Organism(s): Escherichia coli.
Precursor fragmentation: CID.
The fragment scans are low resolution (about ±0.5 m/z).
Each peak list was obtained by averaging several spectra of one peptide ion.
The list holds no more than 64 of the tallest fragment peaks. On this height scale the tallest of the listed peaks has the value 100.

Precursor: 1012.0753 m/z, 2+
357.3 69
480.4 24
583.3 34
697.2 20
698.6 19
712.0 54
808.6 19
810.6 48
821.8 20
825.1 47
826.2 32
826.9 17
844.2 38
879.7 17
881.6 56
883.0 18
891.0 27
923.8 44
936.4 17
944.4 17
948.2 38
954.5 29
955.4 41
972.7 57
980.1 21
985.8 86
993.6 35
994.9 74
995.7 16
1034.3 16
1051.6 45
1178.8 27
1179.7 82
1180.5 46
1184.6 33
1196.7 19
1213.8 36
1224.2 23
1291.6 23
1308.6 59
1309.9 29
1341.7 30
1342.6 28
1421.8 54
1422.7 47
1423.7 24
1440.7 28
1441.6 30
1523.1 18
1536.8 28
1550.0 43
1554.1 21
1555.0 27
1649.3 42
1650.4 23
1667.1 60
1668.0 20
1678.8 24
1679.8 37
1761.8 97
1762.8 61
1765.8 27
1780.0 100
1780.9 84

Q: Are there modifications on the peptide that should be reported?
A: No, none to report.

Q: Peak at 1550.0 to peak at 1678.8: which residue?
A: Subtraction gives 128.8, which matches the residue mass of glutamate (E) (129.0).

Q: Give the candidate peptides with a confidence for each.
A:
- EKSEQLEQQLQVLLLPK (confidence 0.99)

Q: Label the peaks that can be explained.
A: 357.3 -> y3 | 583.3 -> y5 | 697.2 -> b6-H2O | 810.6 -> y7 | 844.2 -> b7 | 923.8 -> y8 | 944.4 -> a8 | 954.5 -> b8-H2O | 972.7 -> b8 | 1051.6 -> y9 | 1179.7 -> y10 | 1180.5 -> y10 iso1 | 1196.7 -> b10-NH3 | 1213.8 -> b10 | 1308.6 -> y11 | 1341.7 -> b11 | 1342.6 -> b11 iso1 | 1421.8 -> y12 | 1422.7 -> y12 iso1 | 1440.7 -> b12 | 1441.6 -> b12 iso1 | 1536.8 -> b13-NH3 | 1550.0 -> y13 | 1667.1 -> b14 | 1668.0 -> b14 iso1 | 1678.8 -> y14 | 1765.8 -> y15 | 1780.0 -> b15 | 1780.9 -> b15 iso1

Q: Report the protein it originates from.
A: Peptide chain release factor RF1 (prfA, P0A7I0), residues 87 to 103.